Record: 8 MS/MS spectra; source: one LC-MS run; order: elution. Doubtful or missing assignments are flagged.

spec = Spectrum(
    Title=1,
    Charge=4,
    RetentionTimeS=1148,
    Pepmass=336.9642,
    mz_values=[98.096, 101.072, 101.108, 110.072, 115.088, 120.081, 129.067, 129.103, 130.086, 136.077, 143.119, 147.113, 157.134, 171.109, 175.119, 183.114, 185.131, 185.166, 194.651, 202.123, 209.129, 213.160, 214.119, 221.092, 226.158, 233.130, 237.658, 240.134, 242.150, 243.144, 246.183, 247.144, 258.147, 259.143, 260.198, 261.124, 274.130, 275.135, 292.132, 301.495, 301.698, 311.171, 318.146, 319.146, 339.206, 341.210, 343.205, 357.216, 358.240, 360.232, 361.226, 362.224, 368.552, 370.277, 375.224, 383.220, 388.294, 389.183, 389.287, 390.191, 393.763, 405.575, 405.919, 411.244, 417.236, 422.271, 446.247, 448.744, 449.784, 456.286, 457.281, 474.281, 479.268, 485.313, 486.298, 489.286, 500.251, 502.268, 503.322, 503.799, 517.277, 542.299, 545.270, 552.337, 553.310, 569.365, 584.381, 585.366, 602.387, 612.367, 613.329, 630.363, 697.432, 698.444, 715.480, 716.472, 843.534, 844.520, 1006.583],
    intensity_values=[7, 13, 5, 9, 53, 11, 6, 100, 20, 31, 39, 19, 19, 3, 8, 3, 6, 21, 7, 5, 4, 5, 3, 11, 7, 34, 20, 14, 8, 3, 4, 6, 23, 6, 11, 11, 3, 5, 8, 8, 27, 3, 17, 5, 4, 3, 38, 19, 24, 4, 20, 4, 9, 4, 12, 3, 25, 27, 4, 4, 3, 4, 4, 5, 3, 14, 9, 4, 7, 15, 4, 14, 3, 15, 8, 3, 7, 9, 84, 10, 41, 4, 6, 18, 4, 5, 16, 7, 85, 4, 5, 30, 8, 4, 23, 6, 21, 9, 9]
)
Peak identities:
| m/z | ion |
|---|---|
| 147.113 | y1 +K |
| 246.183 | y2 +V |
| 388.294 | y3 +K[Methyl] |
| 194.651 | y3^2 |
| 503.322 | y4 +D |
| 602.387 | y5 +V |
| 301.698 | y5^2 |
| 715.480 | y6 +L |
| 358.240 | y6^2 |
| 393.763 | y7^2 +A |
| 843.534 | y8 +G |
| 422.271 | y8^2 |
| 1006.583 | y9 +Y |
| 503.799 | y9^2 |
| 552.337 | y10^2 +P |
| 368.552 | y10^3 |
| 411.244 | y11^3 +K |
| 630.363 | b6 |
| 479.268 | b9^2 +LVD |
| 129.103 | y1-H2O |
| 130.086 | y1-NH3 |
| 485.313 | y4-H2O |
| 486.298 | y4-NH3 |
| 584.381 | y5-H2O |
| 585.366 | y5-NH3 |
| 698.444 | y6-NH3 |
| 243.144 | b4-NH3^2 |
| 542.299 | b5-NH3 |
| 613.329 | b6-NH3 |
| 242.150 | internal GAL |
| 292.132 | internal YGA |
| 318.146 | internal PYG |
| 357.216 | internal VDK[Methyl] |
| 389.183 | internal PYGA |
| 456.286 | internal VDK[Methyl]V |
| 502.268 | internal PYGAL |
| 101.108 | immonium K |
| 136.077 | immonium Y |
Possible peptides:
#1 LKPYGALVDK[Methyl]VK [probable, 90%]
Monoisotopic mass: 1343.8177 Da | Intensity explained: 54% | Bonds covered: 11 of 11

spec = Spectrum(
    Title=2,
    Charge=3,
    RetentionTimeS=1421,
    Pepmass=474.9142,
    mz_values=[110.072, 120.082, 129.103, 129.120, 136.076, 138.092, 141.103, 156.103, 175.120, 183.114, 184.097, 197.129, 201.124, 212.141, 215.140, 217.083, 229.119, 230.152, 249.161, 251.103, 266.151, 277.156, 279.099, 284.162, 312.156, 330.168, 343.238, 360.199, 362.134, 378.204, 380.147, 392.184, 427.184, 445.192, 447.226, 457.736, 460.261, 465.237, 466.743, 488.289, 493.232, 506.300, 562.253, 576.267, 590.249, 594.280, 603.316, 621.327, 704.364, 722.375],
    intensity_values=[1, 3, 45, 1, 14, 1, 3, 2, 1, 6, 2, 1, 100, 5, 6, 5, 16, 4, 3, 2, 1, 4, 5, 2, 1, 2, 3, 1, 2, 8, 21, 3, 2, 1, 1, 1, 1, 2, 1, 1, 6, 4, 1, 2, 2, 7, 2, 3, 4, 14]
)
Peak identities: none made
Possible peptides: no confident match

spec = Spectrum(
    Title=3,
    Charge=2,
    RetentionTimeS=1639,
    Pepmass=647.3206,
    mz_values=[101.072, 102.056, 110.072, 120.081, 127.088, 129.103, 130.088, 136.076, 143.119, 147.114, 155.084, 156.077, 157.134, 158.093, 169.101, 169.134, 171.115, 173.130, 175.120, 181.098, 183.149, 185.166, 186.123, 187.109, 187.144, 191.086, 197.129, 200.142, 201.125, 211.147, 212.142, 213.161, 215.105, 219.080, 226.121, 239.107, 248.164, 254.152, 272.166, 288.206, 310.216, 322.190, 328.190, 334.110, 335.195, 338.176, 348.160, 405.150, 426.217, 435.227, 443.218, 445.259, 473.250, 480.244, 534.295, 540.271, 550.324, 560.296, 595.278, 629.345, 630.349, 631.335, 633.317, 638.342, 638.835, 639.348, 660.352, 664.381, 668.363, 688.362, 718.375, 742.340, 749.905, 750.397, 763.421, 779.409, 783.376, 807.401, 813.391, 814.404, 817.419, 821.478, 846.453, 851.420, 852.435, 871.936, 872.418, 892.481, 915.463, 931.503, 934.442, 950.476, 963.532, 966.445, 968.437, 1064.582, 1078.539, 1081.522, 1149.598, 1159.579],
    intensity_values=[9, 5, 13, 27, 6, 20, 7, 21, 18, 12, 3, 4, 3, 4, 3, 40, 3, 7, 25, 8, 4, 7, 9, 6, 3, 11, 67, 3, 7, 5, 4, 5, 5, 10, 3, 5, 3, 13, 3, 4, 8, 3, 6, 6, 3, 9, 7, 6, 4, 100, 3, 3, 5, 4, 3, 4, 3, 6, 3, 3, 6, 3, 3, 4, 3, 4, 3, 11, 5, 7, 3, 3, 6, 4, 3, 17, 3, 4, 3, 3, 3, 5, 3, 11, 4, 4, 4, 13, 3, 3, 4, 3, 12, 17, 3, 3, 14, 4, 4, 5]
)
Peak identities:
| m/z | ion |
|---|---|
| 175.120 | y1 +R |
| 322.190 | y2 +F |
| 560.296 | y4 +TH |
| 688.362 | y5 +Q |
| 851.420 | y6 +Y |
| 426.217 | y6^2 |
| 966.445 | y7 +D |
| 540.271 | y8^2 +I |
| 215.105 | b2 +[Formyl]-SV |
| 328.190 | b3 +I |
| 443.218 | b4 +D |
| 158.093 | y1-NH3 |
| 187.109 | a2 |
| 101.072 | immonium Q |
| 110.072 | immonium H |
| 120.081 | immonium F |
| 136.076 | immonium Y |
Possible peptides:
#1 [Formyl]-SVIDYQTHFR [likely, 70%]
#2 another sequence or form [unlikely, 30%]

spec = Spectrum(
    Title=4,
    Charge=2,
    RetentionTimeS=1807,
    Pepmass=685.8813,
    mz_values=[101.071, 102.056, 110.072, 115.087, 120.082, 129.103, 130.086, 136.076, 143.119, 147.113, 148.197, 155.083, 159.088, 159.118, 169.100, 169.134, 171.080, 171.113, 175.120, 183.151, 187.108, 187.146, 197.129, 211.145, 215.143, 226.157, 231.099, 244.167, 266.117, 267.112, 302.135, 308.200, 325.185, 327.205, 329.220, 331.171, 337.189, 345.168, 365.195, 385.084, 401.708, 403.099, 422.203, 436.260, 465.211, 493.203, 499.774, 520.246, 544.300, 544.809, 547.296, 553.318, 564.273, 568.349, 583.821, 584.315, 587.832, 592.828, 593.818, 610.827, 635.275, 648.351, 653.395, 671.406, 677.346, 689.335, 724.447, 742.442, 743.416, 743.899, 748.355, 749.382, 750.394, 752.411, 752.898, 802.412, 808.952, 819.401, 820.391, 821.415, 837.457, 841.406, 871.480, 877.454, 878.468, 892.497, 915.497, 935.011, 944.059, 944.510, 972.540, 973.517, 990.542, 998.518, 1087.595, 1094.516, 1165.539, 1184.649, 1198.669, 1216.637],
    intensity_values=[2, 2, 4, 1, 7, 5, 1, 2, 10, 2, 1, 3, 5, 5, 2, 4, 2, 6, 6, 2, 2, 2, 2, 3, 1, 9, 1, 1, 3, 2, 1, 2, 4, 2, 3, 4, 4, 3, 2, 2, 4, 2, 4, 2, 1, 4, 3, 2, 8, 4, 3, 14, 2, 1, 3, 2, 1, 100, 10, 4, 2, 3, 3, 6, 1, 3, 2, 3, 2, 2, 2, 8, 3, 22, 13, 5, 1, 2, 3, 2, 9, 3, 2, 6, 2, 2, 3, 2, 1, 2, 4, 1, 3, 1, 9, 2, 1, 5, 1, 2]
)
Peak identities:
| m/z | ion |
|---|---|
| 175.120 | y1 +R |
| 547.296 | y5 |
| 648.351 | y6 +T |
| 877.454 | y8 +QT |
| 990.542 | y9 +L |
| 1087.595 | y10 +P |
| 544.300 | y10^2 |
| 1184.649 | y11 +P |
| 592.828 | y11^2 |
| 187.108 | b2 +SV |
| 972.540 | y9-H2O |
| 973.517 | y9-NH3 |
| 583.821 | y11-H2O^2 |
| 584.315 | y11-NH3^2 |
| 169.100 | b2-H2O |
| 308.200 | internal PPL |
| 436.260 | internal PPLQ |
| 101.071 | immonium Q |
| 120.082 | immonium F |
Possible peptides:
#1 SVPPLQTTGPFAR [confident, 99%]
Monoisotopic mass: 1369.7354 Da | Intensity explained: 37% | Bonds covered: 7 of 12

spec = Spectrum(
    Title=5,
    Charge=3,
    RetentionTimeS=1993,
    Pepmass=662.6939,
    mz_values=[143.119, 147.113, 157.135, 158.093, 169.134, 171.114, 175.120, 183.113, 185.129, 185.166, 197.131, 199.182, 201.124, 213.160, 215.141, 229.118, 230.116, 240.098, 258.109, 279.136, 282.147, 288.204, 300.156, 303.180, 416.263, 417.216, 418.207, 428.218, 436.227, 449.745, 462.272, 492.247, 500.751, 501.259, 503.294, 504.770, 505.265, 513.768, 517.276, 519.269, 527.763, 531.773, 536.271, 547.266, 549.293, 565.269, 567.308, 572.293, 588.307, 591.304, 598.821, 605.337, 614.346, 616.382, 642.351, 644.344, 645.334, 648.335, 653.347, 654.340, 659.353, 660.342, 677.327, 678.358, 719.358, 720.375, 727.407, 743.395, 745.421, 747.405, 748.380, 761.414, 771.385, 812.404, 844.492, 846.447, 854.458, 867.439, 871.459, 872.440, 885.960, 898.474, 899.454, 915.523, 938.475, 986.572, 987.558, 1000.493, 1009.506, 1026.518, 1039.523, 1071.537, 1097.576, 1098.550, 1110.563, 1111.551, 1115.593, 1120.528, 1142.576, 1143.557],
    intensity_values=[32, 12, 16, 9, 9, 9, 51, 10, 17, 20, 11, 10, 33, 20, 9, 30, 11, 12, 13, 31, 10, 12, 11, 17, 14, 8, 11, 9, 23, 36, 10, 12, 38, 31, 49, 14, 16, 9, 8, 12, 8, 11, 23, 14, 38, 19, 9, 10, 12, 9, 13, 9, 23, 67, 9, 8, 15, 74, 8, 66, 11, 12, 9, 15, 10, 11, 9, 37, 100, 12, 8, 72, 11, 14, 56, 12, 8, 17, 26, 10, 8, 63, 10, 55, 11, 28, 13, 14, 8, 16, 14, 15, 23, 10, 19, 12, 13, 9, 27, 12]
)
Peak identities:
| m/z | ion |
|---|---|
| 175.120 | y1 +R |
| 288.204 | y2 +L |
| 416.263 | y3 +Q |
| 503.294 | y4 +S |
| 616.382 | y5 +L |
| 745.421 | y6 +E |
| 844.492 | y7 +V |
| 915.523 | y8 +A |
| 986.572 | y9 +A |
| 1115.593 | y10 +E |
| 230.116 | b2 +TQ |
| 501.259 | b4 +K[Methyl]E |
| 614.346 | b5 +I |
| 743.395 | b6 +E |
| 871.459 | b7 +Q |
| 436.227 | b7^2 |
| 1000.493 | b8 +E |
| 500.751 | b8^2 |
| 1071.537 | b9 +A |
| 536.271 | b9^2 |
| 1142.576 | b10 +A |
| 158.093 | y1-NH3 |
| 727.407 | y6-H2O |
| 449.745 | y8-NH3^2 |
| 1097.576 | y10-H2O |
| 549.293 | y10-H2O^2 |
| 492.247 | b8-NH3^2 |
| 527.763 | b9-NH3^2 |
| 677.327 | b12-NH3^2 |
| 143.119 | internal AV-CO |
| 171.114 | internal AV |
| 183.113 | internal LS-H2O |
| 201.124 | internal LS |
| 229.118 | internal VE |
| 240.098 | internal EQ-H2O |
| 258.109 | internal EQ |
| 282.147 | internal AVE-H2O |
| 300.156 | internal AVE |
Possible peptides:
#1 TQK[Methyl]EIEQEAAVELSQLR [likely, 65%]
#2 TQKE[Methyl]IEQEAAVELSQLR [unlikely, 25%]

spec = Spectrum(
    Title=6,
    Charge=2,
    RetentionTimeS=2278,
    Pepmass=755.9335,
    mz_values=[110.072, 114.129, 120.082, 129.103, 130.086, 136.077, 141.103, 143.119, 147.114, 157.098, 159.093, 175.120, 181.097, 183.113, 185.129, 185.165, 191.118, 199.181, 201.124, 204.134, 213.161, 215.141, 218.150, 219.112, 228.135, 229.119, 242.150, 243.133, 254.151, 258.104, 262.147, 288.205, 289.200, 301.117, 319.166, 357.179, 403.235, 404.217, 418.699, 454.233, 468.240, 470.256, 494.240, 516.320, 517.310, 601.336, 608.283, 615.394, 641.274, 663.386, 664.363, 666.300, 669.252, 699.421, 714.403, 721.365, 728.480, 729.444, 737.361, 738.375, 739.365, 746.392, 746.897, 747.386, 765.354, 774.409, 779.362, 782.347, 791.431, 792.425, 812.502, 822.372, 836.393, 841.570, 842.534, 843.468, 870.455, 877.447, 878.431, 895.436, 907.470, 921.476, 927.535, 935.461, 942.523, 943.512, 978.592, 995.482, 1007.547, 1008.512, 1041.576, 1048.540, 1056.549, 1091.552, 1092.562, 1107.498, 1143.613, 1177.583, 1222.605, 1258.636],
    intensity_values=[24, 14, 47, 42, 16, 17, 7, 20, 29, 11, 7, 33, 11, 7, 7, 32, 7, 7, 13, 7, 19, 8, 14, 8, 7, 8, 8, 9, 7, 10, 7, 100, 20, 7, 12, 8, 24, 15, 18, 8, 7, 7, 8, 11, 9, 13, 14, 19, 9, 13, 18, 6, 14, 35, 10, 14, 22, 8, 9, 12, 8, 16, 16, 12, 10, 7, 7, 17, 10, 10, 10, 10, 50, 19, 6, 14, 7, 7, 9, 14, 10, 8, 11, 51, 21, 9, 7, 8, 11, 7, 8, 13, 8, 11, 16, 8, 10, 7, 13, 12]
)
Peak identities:
| m/z | ion |
|---|---|
| 175.120 | y1 +R |
| 601.336 | y5 |
| 714.403 | y6 +L |
| 843.468 | y7 +E |
| 942.523 | y8 +V |
| 1041.576 | y9 +V |
| 213.161 | b2 +LV |
| 470.256 | b4 +QE |
| 185.165 | a2 |
Possible peptides:
#1 LVQEVVELPVTER [likely, 80%]
#2 another sequence or form [unlikely, 20%]

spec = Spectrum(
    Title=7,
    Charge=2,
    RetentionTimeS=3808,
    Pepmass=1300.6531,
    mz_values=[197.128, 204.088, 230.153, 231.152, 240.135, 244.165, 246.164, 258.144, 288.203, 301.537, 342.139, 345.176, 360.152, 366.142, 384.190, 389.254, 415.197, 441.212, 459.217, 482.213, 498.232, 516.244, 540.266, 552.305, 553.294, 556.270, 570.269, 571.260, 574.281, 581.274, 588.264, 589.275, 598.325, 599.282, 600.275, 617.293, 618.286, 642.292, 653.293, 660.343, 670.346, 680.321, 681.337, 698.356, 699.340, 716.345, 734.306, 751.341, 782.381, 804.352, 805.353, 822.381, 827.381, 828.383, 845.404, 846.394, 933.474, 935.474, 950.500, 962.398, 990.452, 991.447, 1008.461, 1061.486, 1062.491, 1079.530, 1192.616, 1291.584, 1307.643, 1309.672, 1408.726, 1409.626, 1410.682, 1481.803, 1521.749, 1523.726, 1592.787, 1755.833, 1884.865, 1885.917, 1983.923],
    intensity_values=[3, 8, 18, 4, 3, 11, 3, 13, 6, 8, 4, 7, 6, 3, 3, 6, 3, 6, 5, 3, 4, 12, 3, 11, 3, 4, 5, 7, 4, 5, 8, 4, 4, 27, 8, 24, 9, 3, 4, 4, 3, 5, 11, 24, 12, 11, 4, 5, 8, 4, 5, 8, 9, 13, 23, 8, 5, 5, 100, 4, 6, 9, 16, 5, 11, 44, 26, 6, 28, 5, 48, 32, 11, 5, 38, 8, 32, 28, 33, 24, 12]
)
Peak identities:
| m/z | ion |
|---|---|
| 288.203 | y2 +LR |
| 389.254 | y3 +T |
| 552.305 | y4 +Y |
| 950.500 | y8 |
| 1079.530 | y9 +E |
| 1192.616 | y10 +L |
| 1307.643 | y11 +D |
| 1592.787 | y14 +ALT |
| 258.144 | b2 +[Carbamidomethyl]-TV |
| 345.176 | b3 +S |
| 516.244 | b5 +GN |
| 617.293 | b6 +T |
| 716.345 | b7 +V |
| 845.404 | b8 +E |
| 1008.461 | b9 +Y |
| 1521.749 | b14 |
| 933.474 | y8-NH3 |
| 240.135 | b2-H2O |
| 384.190 | b4-H2O |
| 498.232 | b5-H2O |
| 599.282 | b6-H2O |
| 698.356 | b7-H2O |
| 699.340 | b7-NH3 |
| 827.381 | b8-H2O |
| 828.383 | b8-NH3 |
| 990.452 | b9-H2O |
| 991.447 | b9-NH3 |
| 1061.486 | b10-H2O |
| 1062.491 | b10-NH3 |
| 230.153 | a2 |
| 360.152 | internal SGNT |
Possible peptides:
#1 [Carbamidomethyl]-TVSGNTVEYALTDLEPATEYTLR [likely, 75%]
#2 another sequence or form [unlikely, 25%]

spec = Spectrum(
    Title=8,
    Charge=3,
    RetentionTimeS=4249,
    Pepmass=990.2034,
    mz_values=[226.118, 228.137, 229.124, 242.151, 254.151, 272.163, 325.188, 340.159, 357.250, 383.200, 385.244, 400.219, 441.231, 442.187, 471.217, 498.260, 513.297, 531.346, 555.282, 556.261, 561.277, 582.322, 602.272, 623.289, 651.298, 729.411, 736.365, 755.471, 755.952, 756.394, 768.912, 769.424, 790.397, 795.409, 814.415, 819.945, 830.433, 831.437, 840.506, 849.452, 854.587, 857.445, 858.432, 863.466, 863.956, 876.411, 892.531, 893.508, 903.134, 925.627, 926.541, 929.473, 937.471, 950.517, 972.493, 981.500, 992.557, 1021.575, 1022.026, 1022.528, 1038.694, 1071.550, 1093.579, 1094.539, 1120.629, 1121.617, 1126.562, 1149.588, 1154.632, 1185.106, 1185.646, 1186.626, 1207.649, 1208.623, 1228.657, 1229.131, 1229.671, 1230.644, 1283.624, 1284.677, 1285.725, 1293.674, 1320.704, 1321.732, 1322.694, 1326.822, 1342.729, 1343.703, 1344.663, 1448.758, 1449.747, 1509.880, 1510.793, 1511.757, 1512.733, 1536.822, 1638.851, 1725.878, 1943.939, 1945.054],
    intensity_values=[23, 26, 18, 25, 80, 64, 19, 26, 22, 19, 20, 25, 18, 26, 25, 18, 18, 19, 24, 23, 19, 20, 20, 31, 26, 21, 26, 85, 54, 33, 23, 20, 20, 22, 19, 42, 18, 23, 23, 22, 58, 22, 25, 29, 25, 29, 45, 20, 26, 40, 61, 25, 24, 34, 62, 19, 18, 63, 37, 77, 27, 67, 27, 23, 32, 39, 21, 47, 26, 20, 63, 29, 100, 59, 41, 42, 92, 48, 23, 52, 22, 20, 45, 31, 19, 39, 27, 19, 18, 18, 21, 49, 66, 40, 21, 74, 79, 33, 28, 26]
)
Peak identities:
| m/z | ion |
|---|---|
| 857.445 | y6 |
| 1342.729 | y11 |
| 1638.851 | y14 +PAQ |
| 819.945 | y14^2 |
| 1725.878 | y15 +S |
| 863.466 | y15^2 |
| 972.493 | y17^2 +SM |
| 1022.026 | y18^2 +V |
| 1071.550 | y19^2 +V |
| 1149.588 | y21^2 +GV |
| 1185.106 | y22^2 +A |
| 1228.657 | y23^2 +S |
| 272.163 | b3 +ISA |
| 385.244 | b4 +L |
| 513.297 | b5 +Q |
| 926.541 | b10 |
| 254.151 | b3-H2O |
| 582.322 | b6-H2O |
| 357.250 | a4 |
| 400.219 | internal SALQ |
| 1022.528 | y18^2 M+1 |
Possible peptides:
#1 ISALQSAGVVVSMSPAQLGTTIYK[Methyl]EFEK [unlikely, 20%]
#2 ISALQSAGVVVSMSPAQLGTTIYKE[Methyl]FEK [unlikely, 10%]
#3 ISALQSAGVVVSMSPAQLGTTIYKEFE[Methyl]K [unlikely, 10%]
#4 another sequence or form [possible, 60%]

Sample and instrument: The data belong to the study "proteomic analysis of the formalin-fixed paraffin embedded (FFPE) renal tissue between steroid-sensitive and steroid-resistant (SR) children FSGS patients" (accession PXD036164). Taxon: Homo sapiens. Conditions of this sample: material: kidney biopsy, formalin-fixed paraffin-embedded; clinical group: focal segmental glomerulosclerosis (children). Proteins were cut into peptides with trypsin. Mass spectrometer Q Exactive HF, fragmentation HCD.